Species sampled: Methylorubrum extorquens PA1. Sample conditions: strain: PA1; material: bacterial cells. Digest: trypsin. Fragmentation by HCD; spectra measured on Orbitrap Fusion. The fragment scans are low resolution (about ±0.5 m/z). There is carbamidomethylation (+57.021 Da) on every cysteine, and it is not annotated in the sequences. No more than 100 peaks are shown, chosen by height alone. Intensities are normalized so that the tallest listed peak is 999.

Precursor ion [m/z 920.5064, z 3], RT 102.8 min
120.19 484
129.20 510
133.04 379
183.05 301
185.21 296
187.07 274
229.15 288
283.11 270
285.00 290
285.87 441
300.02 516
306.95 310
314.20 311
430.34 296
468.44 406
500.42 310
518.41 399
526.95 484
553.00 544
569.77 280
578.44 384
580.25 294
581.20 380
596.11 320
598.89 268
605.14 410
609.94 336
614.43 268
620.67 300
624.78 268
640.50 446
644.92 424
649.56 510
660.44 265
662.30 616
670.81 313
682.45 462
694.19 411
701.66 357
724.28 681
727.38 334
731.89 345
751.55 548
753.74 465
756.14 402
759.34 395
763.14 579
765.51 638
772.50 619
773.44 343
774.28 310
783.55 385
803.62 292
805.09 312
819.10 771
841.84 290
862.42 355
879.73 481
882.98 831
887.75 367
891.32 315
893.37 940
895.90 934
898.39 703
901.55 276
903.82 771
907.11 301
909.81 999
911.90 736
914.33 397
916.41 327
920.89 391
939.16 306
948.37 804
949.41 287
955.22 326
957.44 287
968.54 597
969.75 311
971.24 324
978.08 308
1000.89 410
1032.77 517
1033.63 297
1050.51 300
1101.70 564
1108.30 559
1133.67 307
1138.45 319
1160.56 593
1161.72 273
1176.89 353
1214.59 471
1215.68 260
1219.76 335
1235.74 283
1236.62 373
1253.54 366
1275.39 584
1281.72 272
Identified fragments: y4 (430.34), y7 +ALS (701.66), y8 +A (772.50), y11 +TDI (1101.70), y12 +I (1214.59), y16++ (763.14), y19++ +IAN (911.90), b9 (1050.51), b11 +AN (1235.74), b3-H2O (283.11), imm(F) (120.19), y12 isotope (1215.68)
Best match: TKAIFCESIANPGGVITDIAALSVIAK (90%)
Precursor mass error: +1.3 ppm | Explained intensity: 12% | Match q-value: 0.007 | Source protein: O-acetylhomoserine aminocarboxypropyltransferase (KEC54_14375, A0AAX3W9S2) | Location: 149-175 | Organism: Methylorubrum extorquens | Neutral mass: 2758.497 Da